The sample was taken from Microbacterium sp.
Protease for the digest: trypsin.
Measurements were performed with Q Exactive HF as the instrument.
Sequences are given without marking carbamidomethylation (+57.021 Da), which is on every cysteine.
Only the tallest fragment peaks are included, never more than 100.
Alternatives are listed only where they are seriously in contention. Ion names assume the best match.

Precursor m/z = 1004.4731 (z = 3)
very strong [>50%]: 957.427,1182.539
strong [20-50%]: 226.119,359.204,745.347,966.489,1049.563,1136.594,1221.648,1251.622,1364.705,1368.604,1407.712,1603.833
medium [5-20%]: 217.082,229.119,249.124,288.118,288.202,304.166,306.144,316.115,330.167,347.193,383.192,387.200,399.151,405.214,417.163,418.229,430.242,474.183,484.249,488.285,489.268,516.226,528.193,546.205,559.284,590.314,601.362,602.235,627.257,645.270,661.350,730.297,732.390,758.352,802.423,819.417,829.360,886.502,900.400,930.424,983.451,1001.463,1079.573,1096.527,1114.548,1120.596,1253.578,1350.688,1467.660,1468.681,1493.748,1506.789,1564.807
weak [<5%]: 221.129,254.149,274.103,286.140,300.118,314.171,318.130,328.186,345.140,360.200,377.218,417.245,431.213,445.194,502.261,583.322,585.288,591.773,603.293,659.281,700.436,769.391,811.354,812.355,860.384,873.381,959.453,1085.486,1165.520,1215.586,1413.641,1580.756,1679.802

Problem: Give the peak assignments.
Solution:
274.103,b3
286.140,int VDA
300.118,int TSE-H2O
316.115,int DAE
318.130,int TSE
328.186,int LVD
345.140,b4
359.204,y3
383.192,int VDAP
399.151,int PDGE
430.242,y4
431.213,int LTSE
474.183,b5
528.193,int PDGEE
559.284,y5
591.773,y11^2
730.297,b7
745.347,y7
811.354,b8-H2O
900.400,b9
957.427,y9
983.451,b10-H2O
1001.463,b10
1085.486,y10
1096.527,b11-H2O
1114.548,b11
1165.520,y11-NH3
1182.539,y11
1215.586,b12
1253.578,y12
1368.604,y13
1413.641,b14-H2O
1467.660,y14
1580.756,y15

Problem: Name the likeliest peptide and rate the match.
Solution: ASDAEQQVATLTSELVDAPQPDGEEAPSR (very high, 99%)
Likely co-fragmented peptide: VETDAELDGIFSAATAAAEK [z=2] - b2 229.119, b3 330.167, y3 347.193, y4 418.229, b4 445.194, y5 489.268, b5 516.226, y6 590.314, b6 645.270, y7 661.350, y8 732.390, b7 758.352, y9 819.417, b8 873.381, y10 966.489, y11 1079.573, y12 1136.594, y13 1251.622, y14 1364.705, y15 1493.748, y17 1679.802